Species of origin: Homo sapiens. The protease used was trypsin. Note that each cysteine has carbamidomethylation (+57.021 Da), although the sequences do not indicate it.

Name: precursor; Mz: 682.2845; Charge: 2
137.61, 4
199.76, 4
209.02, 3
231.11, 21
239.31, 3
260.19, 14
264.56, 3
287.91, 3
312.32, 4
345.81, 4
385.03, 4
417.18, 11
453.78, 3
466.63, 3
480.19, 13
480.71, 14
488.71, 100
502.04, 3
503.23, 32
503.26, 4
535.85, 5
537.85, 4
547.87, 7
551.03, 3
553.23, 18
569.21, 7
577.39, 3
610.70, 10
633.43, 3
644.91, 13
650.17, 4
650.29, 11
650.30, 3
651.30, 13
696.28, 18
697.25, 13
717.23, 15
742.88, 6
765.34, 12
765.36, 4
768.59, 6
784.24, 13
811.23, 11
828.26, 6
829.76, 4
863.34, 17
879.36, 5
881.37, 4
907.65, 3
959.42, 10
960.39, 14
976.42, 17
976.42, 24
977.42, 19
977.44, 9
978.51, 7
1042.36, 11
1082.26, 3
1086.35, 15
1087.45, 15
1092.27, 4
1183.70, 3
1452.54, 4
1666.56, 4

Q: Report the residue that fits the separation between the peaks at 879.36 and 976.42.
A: The residue matching the gap of 97.06 is proline (P), residue mass 97.05.

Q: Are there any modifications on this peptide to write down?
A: Yes, the following: cyclisation to pyroglutamate on the N-terminus and phosphorylation on Y8.

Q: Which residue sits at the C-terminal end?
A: Lysine (K)

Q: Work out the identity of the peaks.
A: {"y2 +LK": 260.19, "y3 +Y[+79.9663]": 503.23, "y4 +F": 650.29, "y6 +ND": 879.36, "y7 +P": 976.42, "y7^2": 488.71, "y8^2 +E": 553.23, "y7-17^2": 480.19, "y8-18": 1087.45, "b6-17": 697.25, "b8-18": 1086.35, "a2": 231.11, "y7+i": 977.42}

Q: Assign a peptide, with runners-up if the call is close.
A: [-17.0265]-QFEPNDFY[+79.9663]LK (99%)